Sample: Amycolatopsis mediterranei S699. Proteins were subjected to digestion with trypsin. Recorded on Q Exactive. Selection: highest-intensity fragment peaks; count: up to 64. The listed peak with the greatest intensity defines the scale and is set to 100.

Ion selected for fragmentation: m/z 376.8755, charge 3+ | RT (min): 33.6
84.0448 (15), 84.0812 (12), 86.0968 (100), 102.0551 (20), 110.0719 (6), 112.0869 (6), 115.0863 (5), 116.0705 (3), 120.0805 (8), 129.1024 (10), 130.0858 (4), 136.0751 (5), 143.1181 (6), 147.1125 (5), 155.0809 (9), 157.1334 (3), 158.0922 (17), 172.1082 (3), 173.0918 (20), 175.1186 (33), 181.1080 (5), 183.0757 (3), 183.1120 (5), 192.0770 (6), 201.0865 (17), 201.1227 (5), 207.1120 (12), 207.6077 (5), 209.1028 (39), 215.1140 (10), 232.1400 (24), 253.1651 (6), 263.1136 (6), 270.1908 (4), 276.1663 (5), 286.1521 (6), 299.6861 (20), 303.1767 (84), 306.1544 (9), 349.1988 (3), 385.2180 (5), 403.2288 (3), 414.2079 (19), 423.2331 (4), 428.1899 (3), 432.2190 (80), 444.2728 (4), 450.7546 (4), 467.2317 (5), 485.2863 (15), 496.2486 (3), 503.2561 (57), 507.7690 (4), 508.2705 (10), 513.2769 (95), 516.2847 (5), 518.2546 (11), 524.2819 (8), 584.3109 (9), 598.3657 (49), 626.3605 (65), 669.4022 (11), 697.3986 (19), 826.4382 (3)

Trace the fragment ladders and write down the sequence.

Taking the precursor at m/z 376.8755 with its charge of 3+, we get a neutral mass of 1127.605 Da.

Starting from water plus a proton (19.018), the y series reads from the C-terminus:
y1 175.1186: +156.1008 = R
y2 232.1400: +57.0214 = G
y3 303.1767: +71.0367 = A
y4 432.2190: +129.0423 = E
y5 503.2561: +71.0371 = A
Remainder from the last y ion to MH+: 625.36 = a gap of unknown composition

The b-ion series, read from the N-terminus, with a start of 1.007 (one proton):
b2 270.1908: +269.1835 = a gap that fits L/I + R (order open)
b3 385.2180: +115.0272 = D
b 513.2769: +128.0589 = a gap that fits Q, or A + G (order open)
b 626.3605: +113.0836 = L/I
b 697.3986: +71.0381 = A
b 826.4382: +129.0396 = E
Remainder from the last b ion to MH+ minus water: 284.16 = a gap that fits Q + R (order open)

Partial sequence: {269.1835}D{128.0589}LAEAGR. L stands for leucine or isoleucine, which have the same mass.

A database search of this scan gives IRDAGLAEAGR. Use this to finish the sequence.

- IR: calculated 269.185, observed 269.1835
- AG: calculated 128.059, observed 128.0589
Peptide mass: 1127.605 Da (calculated).

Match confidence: high, 99%
Fragment annotation: 86.0968 is L/I immonium, 513.2769 is b5, 303.1767 is y3, 432.2190 is y4, 626.3605 is b6, 503.2561 is y5, 598.3657 is a6, 175.1186 is y1, 232.1400 is y2, 102.0551 is E immonium, 173.0918 is int(AE-CO), 697.3986 is b7, 414.2079 is y4-H2O, 201.0865 is int(AE), 158.0922 is y1-NH3, 84.0448 is E-H2O immonium, 669.4022 is a7, 215.1140 is y2-NH3, 508.2705 is y10++, 286.1521 is y3-NH3, 253.1651 is b2-NH3, 112.0869 is R-NH3 immonium, 385.2180 is b3, 207.6077 is y4-H2O++, 270.1908 is b2, 349.1988 is b7++, 183.0757 is int(AE-H2O), 496.2486 is b5-NH3, 826.4382 is b8